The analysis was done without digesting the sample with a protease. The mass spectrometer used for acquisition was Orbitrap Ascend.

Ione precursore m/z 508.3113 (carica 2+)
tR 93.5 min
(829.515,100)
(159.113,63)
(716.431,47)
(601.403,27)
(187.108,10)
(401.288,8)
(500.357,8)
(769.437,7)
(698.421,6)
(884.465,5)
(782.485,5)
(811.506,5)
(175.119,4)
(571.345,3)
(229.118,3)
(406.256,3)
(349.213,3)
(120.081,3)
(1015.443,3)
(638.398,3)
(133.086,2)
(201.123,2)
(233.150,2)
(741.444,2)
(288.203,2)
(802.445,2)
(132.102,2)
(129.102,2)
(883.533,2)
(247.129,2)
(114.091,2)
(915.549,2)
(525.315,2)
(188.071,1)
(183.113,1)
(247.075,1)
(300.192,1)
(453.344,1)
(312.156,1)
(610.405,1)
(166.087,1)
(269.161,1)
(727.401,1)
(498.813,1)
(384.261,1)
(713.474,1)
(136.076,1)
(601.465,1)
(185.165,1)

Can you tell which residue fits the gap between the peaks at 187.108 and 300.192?
The observed gap, 113.084, agrees with the residue mass of leucine or isoleucine (L/I), 113.084.

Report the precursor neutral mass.
The calculation (m/z − 1.00728) × 2 returns 1014.608 Da.

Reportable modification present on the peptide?
The answer is no.

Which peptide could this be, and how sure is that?
SVLDTVLLR
Chance of being right: 0.99

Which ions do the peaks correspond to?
{"829.515": "y7", "159.113": "a2", "716.431": "y6", "601.403": "y5", "187.108": "b2", "401.288": "y3", "500.357": "y4", "698.421": "y6-18", "811.506": "y7-18", "175.119": "y1", "229.118": "internal-LD", "406.256": "y7-18^2", "201.123": "internal-TV", "288.203": "y2", "183.113": "internal-TV-18", "300.192": "b3", "384.261": "y3-17"}

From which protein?
Ubiquitin carboxyl-terminal hydrolase CYLD (CYLD, Q9NQC7), residues 615 to 623.